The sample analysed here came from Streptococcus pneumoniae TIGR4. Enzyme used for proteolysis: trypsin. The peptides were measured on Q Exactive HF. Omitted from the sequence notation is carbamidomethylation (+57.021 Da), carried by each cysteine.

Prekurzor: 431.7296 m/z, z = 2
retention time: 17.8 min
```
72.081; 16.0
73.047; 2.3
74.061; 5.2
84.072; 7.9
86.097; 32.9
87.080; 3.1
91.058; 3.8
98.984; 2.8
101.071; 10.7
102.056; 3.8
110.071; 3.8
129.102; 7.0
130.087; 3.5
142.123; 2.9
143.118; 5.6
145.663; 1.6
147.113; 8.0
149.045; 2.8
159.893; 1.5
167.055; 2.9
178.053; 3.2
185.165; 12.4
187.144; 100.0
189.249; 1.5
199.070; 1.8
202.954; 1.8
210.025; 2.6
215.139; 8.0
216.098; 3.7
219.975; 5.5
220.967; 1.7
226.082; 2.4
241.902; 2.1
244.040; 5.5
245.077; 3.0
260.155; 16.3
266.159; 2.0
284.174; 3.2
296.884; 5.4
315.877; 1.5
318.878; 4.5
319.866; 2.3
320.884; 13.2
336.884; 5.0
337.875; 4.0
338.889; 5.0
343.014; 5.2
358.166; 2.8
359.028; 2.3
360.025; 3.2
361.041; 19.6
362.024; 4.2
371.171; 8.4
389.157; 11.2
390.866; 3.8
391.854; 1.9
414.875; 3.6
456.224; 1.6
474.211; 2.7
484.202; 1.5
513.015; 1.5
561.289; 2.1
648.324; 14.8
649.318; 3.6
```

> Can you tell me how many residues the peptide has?
8 residues long.

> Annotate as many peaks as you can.
74.061 a1; 86.097 immonium L/I; 102.056 immonium E; 129.102 y1-H2O; 130.087 y1-NH3; 147.113 y1; 187.144 a2; 215.139 b2; 245.077 internal DE; 561.289 y5; 648.324 y6

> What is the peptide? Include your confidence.
TLSGDELK (prob. 95%)